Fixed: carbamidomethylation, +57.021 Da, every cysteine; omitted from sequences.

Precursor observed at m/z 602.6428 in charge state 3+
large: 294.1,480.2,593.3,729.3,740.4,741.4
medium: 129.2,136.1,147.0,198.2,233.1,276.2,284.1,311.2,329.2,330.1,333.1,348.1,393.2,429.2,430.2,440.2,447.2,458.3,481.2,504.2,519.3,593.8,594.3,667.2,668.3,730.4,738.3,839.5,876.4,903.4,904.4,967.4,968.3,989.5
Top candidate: KM[Oxidation]DIYANDVFISVFK
Confidence: 0.99
Competing matches: n/a
PTMs: oxidation on M2; Chemical formula: C84H128N18O24S; Theoretical neutral mass: 1804.9070 Da; Mass error: -0.2 ppm; Intensity explained: 55%; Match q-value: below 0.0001; Protein: Fructose-1,6-bisphosphatase class 1 (fbp, Q118F5); Residues: 87-101; Species: Trichodesmium erythraeum; Precursor neutral mass: 1804.907 Da
Assigned peaks: 740.4 [y6]; 593.3 [y5]; 294.1 [y2]; 480.2 [y4]; 741.4 [y6 M+1]; 667.2 [b5]; 967.4 [b8]; 738.3 [b6]; 504.2 [b4]; 136.1 [imm(Y)]; 668.3 [b5 M+1]; 968.3 [b8 M+1]; 839.5 [y7 or y14++]; 393.2 [y3]; 481.2 [y4 M+1]; 147.0 [y1]; 276.2 [b2 or y2-H2O]; 129.2 [y1-H2O]

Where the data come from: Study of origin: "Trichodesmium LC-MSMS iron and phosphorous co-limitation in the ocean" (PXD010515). Sample source (organism): Trichodesmium erythraeum IMS101. Enzymatic digestion was performed using trypsin. Spectrometer: Orbitrap Fusion. Fragment tolerance: 0.5 m/z.